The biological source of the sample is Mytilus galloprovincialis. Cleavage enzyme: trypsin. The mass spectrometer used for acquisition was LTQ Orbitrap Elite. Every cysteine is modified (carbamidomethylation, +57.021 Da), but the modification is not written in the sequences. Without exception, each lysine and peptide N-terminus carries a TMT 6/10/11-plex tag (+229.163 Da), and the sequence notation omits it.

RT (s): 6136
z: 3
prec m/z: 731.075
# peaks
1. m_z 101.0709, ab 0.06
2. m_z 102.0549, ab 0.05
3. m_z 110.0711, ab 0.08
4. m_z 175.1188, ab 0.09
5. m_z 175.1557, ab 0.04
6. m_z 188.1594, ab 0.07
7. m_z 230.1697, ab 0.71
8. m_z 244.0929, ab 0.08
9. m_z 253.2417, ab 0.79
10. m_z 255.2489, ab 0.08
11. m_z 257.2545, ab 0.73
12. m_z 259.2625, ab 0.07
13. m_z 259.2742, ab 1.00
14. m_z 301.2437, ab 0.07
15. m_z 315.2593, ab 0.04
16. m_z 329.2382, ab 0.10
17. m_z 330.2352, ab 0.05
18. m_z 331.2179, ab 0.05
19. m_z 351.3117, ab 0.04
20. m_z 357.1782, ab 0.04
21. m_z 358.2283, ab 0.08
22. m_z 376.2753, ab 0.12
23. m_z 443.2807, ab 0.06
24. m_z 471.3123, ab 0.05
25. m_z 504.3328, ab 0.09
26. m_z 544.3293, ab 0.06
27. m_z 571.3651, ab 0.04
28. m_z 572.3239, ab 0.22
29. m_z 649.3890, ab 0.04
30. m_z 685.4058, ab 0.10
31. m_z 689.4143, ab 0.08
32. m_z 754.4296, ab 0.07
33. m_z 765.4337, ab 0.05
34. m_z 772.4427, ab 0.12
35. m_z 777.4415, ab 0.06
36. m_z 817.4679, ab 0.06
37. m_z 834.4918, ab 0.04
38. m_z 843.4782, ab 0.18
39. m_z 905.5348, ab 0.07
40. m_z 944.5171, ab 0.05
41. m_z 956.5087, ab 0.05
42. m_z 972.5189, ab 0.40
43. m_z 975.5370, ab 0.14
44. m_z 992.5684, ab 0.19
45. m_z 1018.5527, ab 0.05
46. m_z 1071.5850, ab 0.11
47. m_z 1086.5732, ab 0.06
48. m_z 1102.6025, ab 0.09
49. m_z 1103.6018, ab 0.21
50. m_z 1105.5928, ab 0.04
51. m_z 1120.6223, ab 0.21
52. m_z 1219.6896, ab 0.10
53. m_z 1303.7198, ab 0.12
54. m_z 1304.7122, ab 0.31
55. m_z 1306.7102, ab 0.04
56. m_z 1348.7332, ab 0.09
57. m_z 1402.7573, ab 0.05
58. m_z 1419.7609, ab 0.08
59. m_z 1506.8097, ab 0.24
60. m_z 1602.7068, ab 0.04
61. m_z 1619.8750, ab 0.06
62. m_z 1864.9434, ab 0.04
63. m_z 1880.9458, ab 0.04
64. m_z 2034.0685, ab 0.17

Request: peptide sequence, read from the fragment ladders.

Charge 3+ and m/z 731.075 put the neutral mass of the precursor at 2190.203 Da.

Beginning at water plus a proton (19.018), read the y ions from the C-terminus:
y1 175.1188: +156.1010 = R
y 834.4918: +659.3730 = an unread stretch
y 905.5348: +71.0430 = A
y 992.5684: +87.0336 = S
y 1120.6223: +128.0539 = Q
y 1219.6896: +99.0673 = V
y 1348.7332: +129.0436 = E
y 1419.7609: +71.0277 = A
y 1506.8097: +87.0488 = S
y 1619.8750: +113.0653 = L/I
Beyond the last y ion, up to the whole peptide (MH+): 571.34 = a gap consistent with R + W, after taking off the terminal +229.16

The b ladder begins at 1.007 (a proton) and is read from the N-terminus:
b1 329.2382: +328.2309 = V with the terminal +229.16
b2 443.2807: +114.0425 = N
b3 572.3239: +129.0432 = E
b4 685.4058: +113.0819 = L/I
b5 772.4427: +87.0369 = S
b6 843.4782: +71.0355 = A
b7 972.5189: +129.0407 = E
b8 1071.5850: +99.0661 = V

Reading, N- to C-terminus: VNELSAEVQSA<gap 659.3730>R (unresolved stretches are given as masses). Mass does not tell L from I, so L stands for either.

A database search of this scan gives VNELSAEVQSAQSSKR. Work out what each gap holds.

QSSK[TMT6plex] weighs 659.381, for the gap of 659.3730.
The whole peptide comes to 2190.201 Da, against 2190.203 measured.

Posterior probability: 0.99
Explained peaks:
ion	m/z
y1	175.12
y5	834.49
y6	905.53
y7	992.57
y8	1120.62
y9	1219.69
y10	1348.73
y11	1419.76
y12	1506.81
y13	1619.88
b1	329.24
b2	443.28
b3	572.32
b4	685.41
b5	772.44
b6	843.48
b7	972.52
b8	1071.59
y4-NH3	689.41
y5-NH3	817.47
y7-NH3	975.54
y8-H2O	1102.60
y8-NH3	1103.60
y11-NH3	1402.76
b5-H2O	754.43
a1	301.24
a3	544.33
a7	944.52
NEL internal	357.18
Q immonium	101.07
E immonium	102.05
cleaved tag	230.17